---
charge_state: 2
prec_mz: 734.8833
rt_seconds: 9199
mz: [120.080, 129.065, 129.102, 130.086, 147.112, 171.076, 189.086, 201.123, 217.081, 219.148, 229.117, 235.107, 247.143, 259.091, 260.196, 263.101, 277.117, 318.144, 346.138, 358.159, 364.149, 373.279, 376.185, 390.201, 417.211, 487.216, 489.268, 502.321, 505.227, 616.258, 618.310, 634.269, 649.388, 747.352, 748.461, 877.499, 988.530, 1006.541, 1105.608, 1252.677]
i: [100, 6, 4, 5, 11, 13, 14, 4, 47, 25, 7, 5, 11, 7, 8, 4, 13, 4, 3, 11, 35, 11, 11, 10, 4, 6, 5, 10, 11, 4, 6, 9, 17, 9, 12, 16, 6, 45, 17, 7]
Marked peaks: {"imm F": 120.080, "b(2)": 217.081, "y(8)": 1006.541, "b(3)": 364.149, "int. FV-CO": 219.148, "y(9)": 1105.608, "y(5)": 649.388, "y(7)": 877.499, "a(2)": 189.086, "int. FE": 277.117, "y(6)": 748.461, "int. VEE": 358.159, "y(1)": 147.112, "int. FVEE": 505.227, "int. FVE": 376.185, "y(3)": 373.279, "int. FV": 247.143, "y(4)": 502.321, "int. FEL": 390.201, "y(2)": 260.196, "int. VE": 229.117, "y(10)": 1252.677, "int. EE": 259.091, "y(8)-H2O": 988.530, "y(1)-NH3": 130.086, "int. DF-CO": 235.107, "int. VFEL": 489.268, "int. VE-CO": 201.123, "int. DF": 263.101, "y(1)-H2O": 129.102, "b(3)-H2O": 346.138}
Likeliest peptide: TDFVEEVFELIK [high, 99%]
Modifications: none; Calculated mass: 1467.7497 Da; Error: +1.6 ppm; Bond coverage: 10 of 11; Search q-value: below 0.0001; Protein match: TFAM (MEDL_12468, A0A8S3QLQ9); Protein positions: 253-264

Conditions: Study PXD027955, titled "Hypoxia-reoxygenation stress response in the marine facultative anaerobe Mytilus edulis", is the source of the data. The sample originates from Mytilus edulis. Conditions of this sample: material: digestive gland mitochondria; extract: phosphoprotein enrichment; treatment: hypoxia-reoxygenation (10 min anoxia, 15 min reoxygenation). enzyme=trypsin. MS/MS acquired on Q Exactive.